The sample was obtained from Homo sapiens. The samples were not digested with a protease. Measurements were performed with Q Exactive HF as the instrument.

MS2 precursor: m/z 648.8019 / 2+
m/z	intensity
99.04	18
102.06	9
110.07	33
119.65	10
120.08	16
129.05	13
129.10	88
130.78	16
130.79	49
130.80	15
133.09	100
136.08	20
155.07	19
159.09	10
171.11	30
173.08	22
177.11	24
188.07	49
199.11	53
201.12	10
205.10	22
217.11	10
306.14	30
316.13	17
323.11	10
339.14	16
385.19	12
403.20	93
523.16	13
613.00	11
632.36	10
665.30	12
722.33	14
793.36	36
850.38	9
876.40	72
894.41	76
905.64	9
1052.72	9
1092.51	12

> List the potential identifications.
HSNPTQGATPTW
Confidence: confident

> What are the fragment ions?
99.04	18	?
102.06	9	?
110.07	33	H immonium
119.65	10	?
120.08	16	?
129.05	13	?
129.10	88	?
130.78	16	?
130.79	49	?
130.80	15	?
133.09	100	?
136.08	20	?
155.07	19	?
159.09	10	W immonium
171.11	30	?
173.08	22	?
177.11	24	?
188.07	49	?
199.11	53	?
201.12	10	?
205.10	22	y1
217.11	10	?
306.14	30	y2
316.13	17	?
323.11	10	?
339.14	16	b3
385.19	12	y3-H2O
403.20	93	y3
523.16	13	?
613.00	11	?
632.36	10	?
665.30	12	b6
722.33	14	?
793.36	36	b8
850.38	9	?
876.40	72	b9-H2O
894.41	76	b9
905.64	9	?
1052.72	9	?
1092.51	12	b11

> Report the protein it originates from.
Aryl hydrocarbon receptor nuclear translocator (ARNT, P27540), residues 628 to 639.